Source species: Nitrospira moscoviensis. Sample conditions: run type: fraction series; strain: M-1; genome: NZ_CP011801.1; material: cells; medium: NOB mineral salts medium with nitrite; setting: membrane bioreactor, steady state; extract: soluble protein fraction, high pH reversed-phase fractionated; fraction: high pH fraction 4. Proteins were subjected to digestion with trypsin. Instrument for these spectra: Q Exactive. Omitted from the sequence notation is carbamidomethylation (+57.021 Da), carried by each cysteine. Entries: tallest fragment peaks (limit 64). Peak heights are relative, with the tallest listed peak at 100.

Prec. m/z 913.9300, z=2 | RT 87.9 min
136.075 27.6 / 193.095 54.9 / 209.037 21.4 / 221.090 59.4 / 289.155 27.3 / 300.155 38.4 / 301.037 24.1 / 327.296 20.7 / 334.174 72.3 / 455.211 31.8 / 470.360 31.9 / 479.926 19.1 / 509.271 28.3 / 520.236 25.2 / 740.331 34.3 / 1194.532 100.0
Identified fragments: imm(Y) = 136.075 | a2 = 193.095 | b2 = 221.090 | internal IAD = 300.155 | b3 = 334.174 | internal PDLE = 455.211 | y5 = 509.271 | b5 = 520.236 | y7 = 740.331 | y11 = 1194.532
Candidate: GYIADIPDLEACSAFGK
Reliability: 90%
Modifications: only the fixed ones
Formula: C81H123N19O27S
Monoisotopic mass: 1825.8557 Da
Explained intensity: 77%
Bond coverage: 6 of 16
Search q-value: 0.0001
Protein's organism: Nitrospira moscoviensis
Precursor neutral mass: 1825.845 Da
Residues whose order the peaks leave open: G1-Y2, A4-D5, P7-E10, A11-C12, S13-K17